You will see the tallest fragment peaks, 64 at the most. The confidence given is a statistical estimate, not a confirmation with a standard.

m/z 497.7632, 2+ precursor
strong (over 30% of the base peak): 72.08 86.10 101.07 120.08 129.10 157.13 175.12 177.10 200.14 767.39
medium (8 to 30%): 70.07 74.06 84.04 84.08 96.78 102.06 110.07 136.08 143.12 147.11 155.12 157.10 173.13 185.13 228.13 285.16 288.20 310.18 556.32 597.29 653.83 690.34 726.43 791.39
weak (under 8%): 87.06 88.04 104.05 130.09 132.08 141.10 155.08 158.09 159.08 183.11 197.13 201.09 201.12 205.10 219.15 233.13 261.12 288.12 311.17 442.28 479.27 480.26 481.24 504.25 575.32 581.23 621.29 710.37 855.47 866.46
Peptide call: (+57.02)-AVGLSAEYK
Confidence: 0.80
Neutral mass: 993.512 Da
Matched peaks: 72.08 = V immonium, 84.04 = E-H2O immonium, 84.08 = K-NH3 immonium, 86.10 = L/I immonium, 101.07 = a1, 102.06 = E immonium, 129.10 = y1-H2O, 130.09 = y1-NH3, 136.08 = Y immonium, 147.11 = y1, 157.10 = internal VG, 159.08 = internal SA, 173.13 = internal LS-CO, 183.11 = internal LS-H2O, 200.14 = a2, 201.09 = internal AE, 201.12 = internal LS, 228.13 = b2, 285.16 = b3, 288.12 = internal SAE, 310.18 = y2, 597.29 = y5, 710.37 = y6, 767.39 = y7, 866.46 = y8

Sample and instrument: Digestion: trypsin. Note that the data were acquired on Q Exactive with HCD fragmentation.